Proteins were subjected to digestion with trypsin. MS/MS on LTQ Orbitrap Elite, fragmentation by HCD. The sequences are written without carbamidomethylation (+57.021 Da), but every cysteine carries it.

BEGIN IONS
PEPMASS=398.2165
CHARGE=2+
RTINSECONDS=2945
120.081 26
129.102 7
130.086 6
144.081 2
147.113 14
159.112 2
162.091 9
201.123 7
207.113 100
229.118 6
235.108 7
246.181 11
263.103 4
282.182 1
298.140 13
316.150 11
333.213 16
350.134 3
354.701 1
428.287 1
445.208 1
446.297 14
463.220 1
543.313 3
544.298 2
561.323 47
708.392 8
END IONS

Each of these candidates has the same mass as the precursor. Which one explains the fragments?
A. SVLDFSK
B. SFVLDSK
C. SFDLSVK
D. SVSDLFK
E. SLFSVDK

(C)

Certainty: near certain, 99%
Fragment annotation: 147.113 -> y1; 246.181 -> y2; 333.213 -> y3; 446.297 -> y4; 561.323 -> y5; 708.392 -> y6; 354.701 -> y6++; 235.108 -> b2; 350.134 -> b3; 463.220 -> b4; 129.102 -> y1-H2O; 130.086 -> y1-NH3; 428.287 -> y4-H2O; 543.313 -> y5-H2O; 544.298 -> y5-NH3; 445.208 -> b4-H2O; 207.113 -> a2; 201.123 -> internal LS; 229.118 -> internal DL; 263.103 -> internal FD; 298.140 -> internal DLS-H2O; 316.150 -> internal DLS; 120.081 -> imm F